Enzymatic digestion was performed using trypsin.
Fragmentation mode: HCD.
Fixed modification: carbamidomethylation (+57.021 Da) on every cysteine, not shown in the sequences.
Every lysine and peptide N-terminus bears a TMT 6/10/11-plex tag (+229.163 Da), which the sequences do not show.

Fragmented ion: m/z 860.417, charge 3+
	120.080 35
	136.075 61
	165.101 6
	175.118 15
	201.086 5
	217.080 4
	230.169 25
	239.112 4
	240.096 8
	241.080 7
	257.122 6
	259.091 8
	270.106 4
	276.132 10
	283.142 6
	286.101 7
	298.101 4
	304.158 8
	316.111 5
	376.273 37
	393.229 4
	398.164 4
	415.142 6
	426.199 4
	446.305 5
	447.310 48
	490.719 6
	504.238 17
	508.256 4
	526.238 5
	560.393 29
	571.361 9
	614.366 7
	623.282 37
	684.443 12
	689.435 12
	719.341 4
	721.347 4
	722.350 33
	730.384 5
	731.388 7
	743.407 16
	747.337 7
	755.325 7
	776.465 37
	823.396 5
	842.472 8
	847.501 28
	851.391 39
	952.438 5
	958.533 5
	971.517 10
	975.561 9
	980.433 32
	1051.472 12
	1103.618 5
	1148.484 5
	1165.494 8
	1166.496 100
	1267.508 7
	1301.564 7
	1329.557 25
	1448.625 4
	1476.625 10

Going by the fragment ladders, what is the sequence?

With a charge of 3+, the precursor at m/z 860.417 amounts to 2578.229 Da as a neutral molecule.

Reading from the C-terminal end, the y series starts at water plus a proton (19.018):
y1 376.273: +357.255 = K(+229.16)
y2 447.310: +71.037 = A
y3 560.393: +113.083 = L/I
y4 689.435: +129.042 = E
y5 776.465: +87.030 = S
y6 847.501: +71.036 = A
y7 975.561: +128.060 = Q
y8 1103.618: +128.057 = Q
From the last y ion up to MH+: 1475.62 = a gap, left open

For the b series, read from the N-terminus and start from a proton (1.007):
b1 393.229: +392.222 = Y with the terminal +229.16
b2 508.256: +115.027 = D
b3 623.282: +115.026 = D
b4 722.350: +99.068 = V
b5 851.391: +129.041 = E
b6 980.433: +129.042 = E
b7 1051.472: +71.039 = A
b8 1166.496: +115.024 = perhaps D
b9 1329.557: +163.061 = Y
b10 1476.625: +147.068 = F

Partial sequence: YDDVEEA[gap 115.024]YFQQASELAK. L stands for leucine or isoleucine, which have the same mass.

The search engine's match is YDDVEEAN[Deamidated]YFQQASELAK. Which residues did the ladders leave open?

115.024 Da is N[Deamidated], whose residues add up to 115.027.
Peptide mass: 2578.248 Da (calculated).

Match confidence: 99%
Peak annotations: 120.080 is imm. F, 136.075 is imm. Y, 201.086 is EA internal, 217.080 is SE internal, 230.169 is cleaved tag, 241.080 is EE-H2O internal, 257.122 is QQ internal, 259.091 is EE internal, 276.132 is FQ internal, 298.101 is EAN[Deamidated]-H2O internal, 316.111 is EAN[Deamidated] internal, 376.273 is y1, 393.229 is b1, 447.310 is y2, 508.256 is b2, 560.393 is y3, 623.282 is b3, 689.435 is y4, 722.350 is b4, 776.465 is y5, 823.396 is a5, 847.501 is y6, 851.391 is b5, 952.438 is a6, 958.533 is y7-NH3, 975.561 is y7, 980.433 is b6, 1051.472 is b7, 1103.618 is y8, 1148.484 is b8-H2O, 1166.496 is b8, 1301.564 is a9, 1329.557 is b9, 1448.625 is a10, 1476.625 is b10